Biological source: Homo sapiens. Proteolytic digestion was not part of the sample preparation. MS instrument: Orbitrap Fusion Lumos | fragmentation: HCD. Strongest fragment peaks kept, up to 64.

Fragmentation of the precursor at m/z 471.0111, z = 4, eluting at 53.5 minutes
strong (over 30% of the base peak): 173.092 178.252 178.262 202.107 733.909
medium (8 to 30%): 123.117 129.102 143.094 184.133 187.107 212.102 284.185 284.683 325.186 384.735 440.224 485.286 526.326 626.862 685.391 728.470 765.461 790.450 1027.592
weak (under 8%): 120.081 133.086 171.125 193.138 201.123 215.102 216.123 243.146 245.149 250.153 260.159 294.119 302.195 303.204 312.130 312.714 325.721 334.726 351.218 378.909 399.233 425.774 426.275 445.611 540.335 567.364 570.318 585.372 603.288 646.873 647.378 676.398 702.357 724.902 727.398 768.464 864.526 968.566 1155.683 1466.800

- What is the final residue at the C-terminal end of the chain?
  That is glycine (G).

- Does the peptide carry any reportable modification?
  No, none to report.

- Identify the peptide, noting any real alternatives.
  SSHKYVPRAILVDLEPG
Estimated confidence: 99%

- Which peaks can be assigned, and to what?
  173.092 y2; 212.102 b4-NH3^2; 294.119 b3-H2O; 312.130 b3; 440.224 b4; 570.318 b10^2; 603.288 b5; 626.862 b11^2; 676.398 b12^2; 702.357 b6; 724.902 b13-H2O^2; 733.909 b13^2; 790.450 b14^2; 1466.800 b13

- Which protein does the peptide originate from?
  Tubulin beta-3 chain (TUBB3, Q13509), residues 55 to 71.